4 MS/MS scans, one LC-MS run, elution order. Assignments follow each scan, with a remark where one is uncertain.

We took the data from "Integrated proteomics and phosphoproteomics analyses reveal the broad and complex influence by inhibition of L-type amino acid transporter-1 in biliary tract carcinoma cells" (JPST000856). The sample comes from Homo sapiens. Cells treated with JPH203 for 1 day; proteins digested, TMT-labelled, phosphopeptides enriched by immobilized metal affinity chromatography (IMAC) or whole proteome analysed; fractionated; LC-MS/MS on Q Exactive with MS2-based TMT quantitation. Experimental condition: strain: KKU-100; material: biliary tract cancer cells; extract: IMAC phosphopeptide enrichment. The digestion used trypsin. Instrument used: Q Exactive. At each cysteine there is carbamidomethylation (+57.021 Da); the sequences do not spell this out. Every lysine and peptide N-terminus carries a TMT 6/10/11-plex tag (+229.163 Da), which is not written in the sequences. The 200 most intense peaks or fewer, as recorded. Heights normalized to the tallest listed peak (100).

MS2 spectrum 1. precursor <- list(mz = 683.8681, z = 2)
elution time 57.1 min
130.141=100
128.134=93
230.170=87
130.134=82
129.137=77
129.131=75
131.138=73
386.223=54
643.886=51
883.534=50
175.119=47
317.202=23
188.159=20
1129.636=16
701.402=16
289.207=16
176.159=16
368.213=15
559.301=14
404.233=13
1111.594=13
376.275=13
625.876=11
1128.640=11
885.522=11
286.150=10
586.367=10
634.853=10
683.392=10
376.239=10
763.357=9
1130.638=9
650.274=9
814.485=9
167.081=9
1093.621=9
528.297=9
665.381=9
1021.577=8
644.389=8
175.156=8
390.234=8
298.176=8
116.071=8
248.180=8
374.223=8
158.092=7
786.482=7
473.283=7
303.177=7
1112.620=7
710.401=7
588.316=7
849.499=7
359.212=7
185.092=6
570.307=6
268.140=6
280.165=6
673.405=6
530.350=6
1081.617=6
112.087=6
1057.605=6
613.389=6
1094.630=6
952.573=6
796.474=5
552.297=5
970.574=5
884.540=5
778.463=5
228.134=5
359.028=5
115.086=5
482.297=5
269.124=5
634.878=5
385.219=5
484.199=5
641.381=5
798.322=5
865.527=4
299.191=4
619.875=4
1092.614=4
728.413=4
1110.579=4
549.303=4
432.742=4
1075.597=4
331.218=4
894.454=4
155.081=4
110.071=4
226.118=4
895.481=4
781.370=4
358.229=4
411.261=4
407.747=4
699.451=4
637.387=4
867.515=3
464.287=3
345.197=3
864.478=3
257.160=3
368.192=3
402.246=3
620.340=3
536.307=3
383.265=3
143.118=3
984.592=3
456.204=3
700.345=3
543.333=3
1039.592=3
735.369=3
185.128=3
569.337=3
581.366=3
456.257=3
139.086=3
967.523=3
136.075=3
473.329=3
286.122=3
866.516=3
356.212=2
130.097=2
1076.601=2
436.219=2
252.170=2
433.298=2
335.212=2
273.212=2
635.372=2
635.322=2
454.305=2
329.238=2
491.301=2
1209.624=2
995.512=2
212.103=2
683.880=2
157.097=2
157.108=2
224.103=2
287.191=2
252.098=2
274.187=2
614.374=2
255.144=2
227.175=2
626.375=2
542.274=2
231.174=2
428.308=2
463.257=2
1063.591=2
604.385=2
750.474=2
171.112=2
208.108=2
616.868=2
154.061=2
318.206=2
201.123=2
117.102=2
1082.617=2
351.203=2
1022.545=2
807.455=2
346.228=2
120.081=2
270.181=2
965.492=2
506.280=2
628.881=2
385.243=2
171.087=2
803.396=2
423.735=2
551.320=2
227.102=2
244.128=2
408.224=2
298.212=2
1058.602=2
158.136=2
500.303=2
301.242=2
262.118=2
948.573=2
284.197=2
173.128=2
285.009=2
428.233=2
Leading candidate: SS(ph)PSILAVQR 98%
Calculated monoisotopic mass: 1365.7220 Da
Explained intensity: 56%
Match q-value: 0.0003
Residues whose order the peaks leave open: none
Ion assignments: 175.119 is y1; 303.177 is y2; 402.246 is y3; 473.283 is y4; 586.367 is y5; 699.451 is y6; 786.482 is y7; 883.534 is y8; 317.202 is b1; 484.199 is b2; 781.370 is b5; 894.454 is b6; 965.492 is b7; 157.108 is y1-H2O; 158.092 is y1-NH3; 286.150 is y2-NH3; 385.219 is y3-NH3; 456.257 is y4-NH3; 569.337 is y5-NH3; 865.527 is y8-H2O; 866.516 is y8-NH3; 386.223 is b2-H3PO4; 570.307 is b4-H3PO4; 650.274 is b4-H2O; 763.357 is b5-H2O; 796.474 is b6-H3PO4; 867.515 is b7-H3PO4; 289.207 is a1; 456.204 is a2; 634.878 is precursor-H3PO4(2+); 280.165 is int PSI-H2O; 284.197 is int LAV; 298.176 is int PSI; 298.212 is int ILA; 385.243 is int SILA; 411.261 is int PSIL; 482.297 is int PSILA; 581.366 is int PSILAV; 112.087 is imm(R-NH3); 230.170 is cleaved tag; 128.134 is reporter ion; 129.131 is reporter ion; 129.137 is reporter ion; 130.134 is reporter ion; 130.141 is reporter ion; 131.138 is reporter ion; 231.174 is cleaved tag iso1; 318.206 is b1 iso1; 884.540 is y8 iso1

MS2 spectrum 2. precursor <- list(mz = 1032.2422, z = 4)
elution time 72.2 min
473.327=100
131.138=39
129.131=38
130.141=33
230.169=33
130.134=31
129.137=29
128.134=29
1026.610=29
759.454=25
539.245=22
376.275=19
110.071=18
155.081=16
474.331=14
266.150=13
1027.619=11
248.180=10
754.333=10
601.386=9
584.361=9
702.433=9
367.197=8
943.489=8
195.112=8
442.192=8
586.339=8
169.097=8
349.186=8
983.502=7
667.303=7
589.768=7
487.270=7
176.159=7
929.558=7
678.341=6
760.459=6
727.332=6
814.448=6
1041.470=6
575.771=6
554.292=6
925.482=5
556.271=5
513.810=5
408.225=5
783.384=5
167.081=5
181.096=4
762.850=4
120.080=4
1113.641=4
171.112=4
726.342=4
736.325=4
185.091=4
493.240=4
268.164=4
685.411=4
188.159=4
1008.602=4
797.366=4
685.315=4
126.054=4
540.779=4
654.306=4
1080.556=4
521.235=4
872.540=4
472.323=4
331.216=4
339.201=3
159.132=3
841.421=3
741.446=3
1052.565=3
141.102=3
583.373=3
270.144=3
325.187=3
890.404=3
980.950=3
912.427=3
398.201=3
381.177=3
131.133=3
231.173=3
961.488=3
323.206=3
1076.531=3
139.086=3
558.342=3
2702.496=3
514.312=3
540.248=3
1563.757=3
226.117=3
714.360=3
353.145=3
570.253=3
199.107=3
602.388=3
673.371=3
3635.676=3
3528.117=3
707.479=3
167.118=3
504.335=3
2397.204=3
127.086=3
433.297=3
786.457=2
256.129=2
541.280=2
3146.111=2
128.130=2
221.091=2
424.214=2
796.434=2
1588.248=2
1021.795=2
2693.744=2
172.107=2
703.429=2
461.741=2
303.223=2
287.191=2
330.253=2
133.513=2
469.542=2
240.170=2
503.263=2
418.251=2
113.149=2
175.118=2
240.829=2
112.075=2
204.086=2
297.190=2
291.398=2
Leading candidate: TSS(ph)VVEEHFQAS(ph)VSPTEAAPPATGDQSPGLGTQPK 25% / TSS(ph)VVEEHFQASVS(ph)PTEAAPPATGDQSPGLGTQPK 25% / TS(ph)SVVEEHFQAS(ph)VSPTEAAPPATGDQSPGLGTQPK 20% / TS(ph)SVVEEHFQASVS(ph)PTEAAPPATGDQSPGLGTQPK 20%
Ion assignments (top candidate): 376.275 is y1; 473.327 is y2; 601.386 is y3; 702.433 is y4; 759.454 is y5; 872.540 is y6; 929.558 is y7; 1026.610 is y8; 513.810 is y8(2+); 1113.641 is y9; 331.216 is b1; 418.251 is b2; 783.384 is b5; 912.427 is b6; 1041.470 is b7; 589.768 is b8(2+); 727.332 is b10(2+); 762.850 is b11(2+); 583.373 is y3-H2O; 584.361 is y3-NH3; 741.446 is y5-H2O; 1008.602 is y8-H2O; 487.270 is b3-H3PO4; 586.339 is b4-H3PO4; 685.411 is b5-H3PO4; 814.448 is b6-H3PO4; 943.489 is b7-H3PO4; 1080.556 is b8-H3PO4; 540.779 is b8-H3PO4(2+); 678.341 is b10-H3PO4(2+); 754.333 is b11-NH3(2+); 797.366 is b12-H3PO4(2+); 890.404 is b14-H3PO4(2+); 303.223 is a1; 127.086 is int PG-CO; 141.102 is int AP-CO; 155.081 is int PG; 167.081 is int SP-H2O; 167.118 is int PP-CO; 169.097 is int AP; 171.112 is int GL; 181.096 is int PT-H2O; 185.091 is int SP; 195.112 is int PP; 199.107 is int PT; 226.117 is int QP; 266.150 is int APP; 268.164 is int PGL; 270.144 is int PAT; 325.187 is int PGLG; 367.197 is int PPAT; 442.192 is int PATGD; 539.245 is int PPATGD; 554.292 is int PGLGTQ; 570.253 is int PATGDQ; 110.071 is imm(H); 120.080 is imm(F); 230.169 is cleaved tag; 128.130 is reporter ion; 128.134 is reporter ion; 129.131 is reporter ion; 129.137 is reporter ion; 130.134 is reporter ion; 130.141 is reporter ion; 131.133 is reporter ion; 131.138 is reporter ion; 231.173 is cleaved tag iso1; 474.331 is y2 iso1; 514.312 is y8(2+) iso1; 540.248 is int PPATGD iso1; 541.280 is b8-H3PO4(2+) iso1; 602.388 is y3 iso1; 760.459 is y5 iso1; 1027.619 is y8 iso1

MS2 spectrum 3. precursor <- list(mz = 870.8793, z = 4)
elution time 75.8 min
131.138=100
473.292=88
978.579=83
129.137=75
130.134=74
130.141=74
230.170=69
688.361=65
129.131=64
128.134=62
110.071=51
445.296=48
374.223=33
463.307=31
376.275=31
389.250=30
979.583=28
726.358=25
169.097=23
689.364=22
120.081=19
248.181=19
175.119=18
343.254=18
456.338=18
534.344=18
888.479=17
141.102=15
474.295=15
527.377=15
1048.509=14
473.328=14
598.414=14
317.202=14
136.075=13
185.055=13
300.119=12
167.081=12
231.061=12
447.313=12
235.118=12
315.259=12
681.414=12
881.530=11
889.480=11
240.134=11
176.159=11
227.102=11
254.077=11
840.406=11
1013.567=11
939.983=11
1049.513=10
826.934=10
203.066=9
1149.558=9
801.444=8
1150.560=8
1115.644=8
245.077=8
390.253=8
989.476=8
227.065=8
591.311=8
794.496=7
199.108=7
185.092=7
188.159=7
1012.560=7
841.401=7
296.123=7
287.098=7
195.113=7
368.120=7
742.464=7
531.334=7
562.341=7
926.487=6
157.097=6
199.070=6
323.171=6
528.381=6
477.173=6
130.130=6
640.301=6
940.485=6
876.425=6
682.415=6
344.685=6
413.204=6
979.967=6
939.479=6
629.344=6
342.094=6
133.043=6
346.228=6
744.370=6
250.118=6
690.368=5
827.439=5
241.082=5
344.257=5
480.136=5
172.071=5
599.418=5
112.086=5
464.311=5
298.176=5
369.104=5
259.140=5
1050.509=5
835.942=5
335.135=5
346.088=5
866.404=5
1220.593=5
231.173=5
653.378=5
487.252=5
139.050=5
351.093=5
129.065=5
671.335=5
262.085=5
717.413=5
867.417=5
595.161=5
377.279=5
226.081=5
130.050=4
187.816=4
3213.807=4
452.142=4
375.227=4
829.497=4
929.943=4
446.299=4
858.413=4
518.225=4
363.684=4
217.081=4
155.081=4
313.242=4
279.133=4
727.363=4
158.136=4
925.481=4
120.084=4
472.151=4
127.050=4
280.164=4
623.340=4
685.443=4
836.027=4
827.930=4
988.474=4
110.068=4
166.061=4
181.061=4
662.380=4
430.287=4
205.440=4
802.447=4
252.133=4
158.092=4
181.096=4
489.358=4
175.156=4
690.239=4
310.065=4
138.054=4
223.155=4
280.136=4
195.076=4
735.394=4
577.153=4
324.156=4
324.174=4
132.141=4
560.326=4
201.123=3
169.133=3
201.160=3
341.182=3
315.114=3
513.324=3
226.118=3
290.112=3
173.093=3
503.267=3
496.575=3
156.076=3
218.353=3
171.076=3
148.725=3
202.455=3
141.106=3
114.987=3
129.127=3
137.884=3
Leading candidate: SGVSSDNEDDDDEEDGNY(ph)LHPSLFASK 40% / SGVS(ph)SDNEDDDDEEDGNYLHPSLFASK 30% / SGVSS(ph)DNEDDDDEEDGNYLHPSLFASK 20%
Ion assignments (top candidate): 376.275 is y1; 463.307 is y2; 534.344 is y3; 681.414 is y4; 794.496 is y5; 881.530 is y6; 978.579 is y7; 1115.644 is y8; 317.202 is b1; 374.223 is b2; 473.292 is b3; 560.326 is b4; 876.425 is b7; 223.155 is y2-H2O(2+); 629.344 is b5-H2O; 744.370 is b6-H2O; 858.413 is b7-H2O; 346.228 is a2; 445.296 is a3; 280.164 is int PSL-H2O; 287.098 is int DGN; 298.176 is int PSL; 346.088 is int DDD; 110.071 is imm(H); 120.081 is imm(F); 136.075 is imm(Y); 230.170 is cleaved tag; 128.134 is reporter ion; 129.127 is reporter ion; 129.131 is reporter ion; 129.137 is reporter ion; 130.130 is reporter ion; 130.134 is reporter ion; 130.141 is reporter ion; 131.138 is reporter ion; 132.141 is reporter ion iso1; 231.173 is cleaved tag iso1; 375.227 is b2 iso1; 377.279 is y1 iso1; 446.299 is a3 iso1; 464.311 is y2 iso1; 474.295 is b3 iso1; 682.415 is y4 iso1; 979.583 is y7 iso1

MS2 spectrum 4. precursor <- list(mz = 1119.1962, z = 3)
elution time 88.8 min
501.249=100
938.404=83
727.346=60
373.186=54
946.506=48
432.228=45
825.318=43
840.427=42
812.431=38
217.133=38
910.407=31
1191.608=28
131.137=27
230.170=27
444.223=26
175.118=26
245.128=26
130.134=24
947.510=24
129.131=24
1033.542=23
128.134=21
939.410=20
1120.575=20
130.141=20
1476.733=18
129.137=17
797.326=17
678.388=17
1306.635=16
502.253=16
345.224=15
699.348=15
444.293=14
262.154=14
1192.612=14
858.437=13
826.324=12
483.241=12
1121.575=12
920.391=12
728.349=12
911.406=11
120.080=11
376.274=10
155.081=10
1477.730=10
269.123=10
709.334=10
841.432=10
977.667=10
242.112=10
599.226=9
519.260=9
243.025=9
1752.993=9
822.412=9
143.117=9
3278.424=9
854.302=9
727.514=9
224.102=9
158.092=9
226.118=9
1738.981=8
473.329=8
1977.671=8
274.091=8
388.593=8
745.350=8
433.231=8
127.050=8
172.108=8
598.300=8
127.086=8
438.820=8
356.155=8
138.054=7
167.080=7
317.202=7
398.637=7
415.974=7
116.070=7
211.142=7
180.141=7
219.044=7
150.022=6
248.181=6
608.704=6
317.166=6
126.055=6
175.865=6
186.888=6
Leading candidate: SDS(ph)PEIPFQAAAGPSDGLDASSPGNSFVGLR 99%
Calculated monoisotopic mass: 3354.5608 Da
Explained intensity: 75%
Residues whose order the peaks leave open: P4-E5, P7-D16, G17-L18, A20-S21, P23-N25, S26-F27, G29-L30
Ion assignments: 175.118 is y1; 345.224 is y3; 444.293 is y4; 678.388 is y6; 946.506 is y9; 1033.542 is y10; 1191.608 is y12; 1306.635 is y13; 1476.733 is y15; 317.202 is b1; 432.228 is b2; 599.226 is b3; 825.318 is b5; 938.404 is b6; 158.092 is y1-NH3; 501.249 is b3-H3PO4; 598.300 is b4-H3PO4; 727.346 is b5-H3PO4; 840.427 is b6-H3PO4; 920.391 is b6-H2O; 797.326 is a5; 910.407 is a6; 127.086 is int GP-CO; 155.081 is int GP; 211.142 is int IP; 217.133 is int PF-CO; 224.102 is int GPS-H2O; 226.118 is int AGP; 242.112 is int GPS; 245.128 is int PF; 269.123 is int PGN; 356.155 is int SPGN; 373.186 is int PFQ; 444.223 is int PFQA; 120.080 is imm(F); 230.170 is cleaved tag; 128.134 is reporter ion; 129.131 is reporter ion; 129.137 is reporter ion; 130.134 is reporter ion; 130.141 is reporter ion; 131.137 is reporter ion; 433.231 is b2 iso1; 502.253 is b3-H3PO4 iso1; 728.349 is b5-H3PO4 iso1; 826.324 is b5 iso1; 841.432 is b6-H3PO4 iso1; 911.406 is a6 iso1; 939.410 is b6 iso1; 947.510 is y9 iso1; 1192.612 is y12 iso1; 1477.730 is y15 iso1